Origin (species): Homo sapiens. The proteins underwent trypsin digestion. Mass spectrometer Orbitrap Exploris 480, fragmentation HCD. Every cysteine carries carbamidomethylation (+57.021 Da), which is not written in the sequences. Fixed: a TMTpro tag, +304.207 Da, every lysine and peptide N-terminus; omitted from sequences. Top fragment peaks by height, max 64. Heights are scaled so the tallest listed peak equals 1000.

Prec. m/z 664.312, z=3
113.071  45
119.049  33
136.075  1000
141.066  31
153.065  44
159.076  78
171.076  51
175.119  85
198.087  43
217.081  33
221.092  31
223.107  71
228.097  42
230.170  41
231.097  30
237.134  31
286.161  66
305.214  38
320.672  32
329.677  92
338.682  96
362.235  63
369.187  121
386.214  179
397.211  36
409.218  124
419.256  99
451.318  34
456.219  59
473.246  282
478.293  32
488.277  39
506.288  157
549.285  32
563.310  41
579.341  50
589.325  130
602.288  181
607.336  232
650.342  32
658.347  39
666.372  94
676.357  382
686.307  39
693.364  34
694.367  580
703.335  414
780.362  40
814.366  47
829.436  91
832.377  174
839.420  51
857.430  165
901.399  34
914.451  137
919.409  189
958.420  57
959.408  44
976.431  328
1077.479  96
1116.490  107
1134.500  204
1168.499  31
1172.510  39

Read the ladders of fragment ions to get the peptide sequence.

A neutral mass of 1989.914 Da follows from the precursor at m/z 664.312 with charge 3+.

The y series goes from the C-terminus, and its starting value is water plus a proton (19.018):
y 386.214: +367.196 = a gap that this step does not resolve
y 473.246: +87.032 = S
y 602.288: +129.042 = E
y 703.335: +101.047 = T
y 832.377: +129.042 = E
y 919.409: +87.032 = S
y 976.431: +57.022 = G
y 1077.479: +101.048 = T
y 1134.500: +57.021 = G
Between the last y ion and the whole peptide (MH+): 856.42 = a gap that this step does not resolve

b ladder (N-terminus first), start = proton (1.007):
b1 362.235: +361.228 = G with the terminal +304.21
b2 419.256: +57.021 = G
b3 506.288: +87.032 = S
b4 607.336: +101.048 = T
b5 694.367: +87.031 = S
b6 857.430: +163.063 = Y
b7 914.451: +57.021 = G

Sequence with mass gaps: GGSTSYGTGSETES[367.196 Da].

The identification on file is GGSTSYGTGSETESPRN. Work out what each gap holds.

367.196 Da is PRN, whose residues add up to 367.197.
Its calculated mass is 1989.920 Da, and the precursor gives 1989.914.

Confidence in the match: confident
Identified fragments:
- 136.075: Y immonium
- 141.066: int. GT-H2O
- 159.076: int. GT
- 217.081: int. SE
- 221.092: int. YG
- 231.097: int. ET
- 305.214: tag ion
- 362.235: b1+
- 369.187: y3-NH3+
- 386.214: y3+
- 419.256: b2+
- 456.219: y4-NH3+
- 473.246: y4+
- 478.293: a3+
- 488.277: b3-H2O+
- 506.288: b3+
- 579.341: a4+
- 589.325: b4-H2O+
- 602.288: y5+
- 607.336: b4+
- 666.372: a5+
- 676.357: b5-H2O+
- 686.307: y6-NH3+
- 694.367: b5+
- 703.335: y6+
- 814.366: y7-H2O+
- 829.436: a6+
- 832.377: y7+
- 839.420: b6-H2O+
- 857.430: b6+
- 901.399: y8-H2O+
- 914.451: b7+
- 919.409: y8+
- 958.420: y9-H2O+
- 959.408: y9-NH3+
- 976.431: y9+
- 1077.479: y10+
- 1116.490: y11-H2O+
- 1134.500: y11+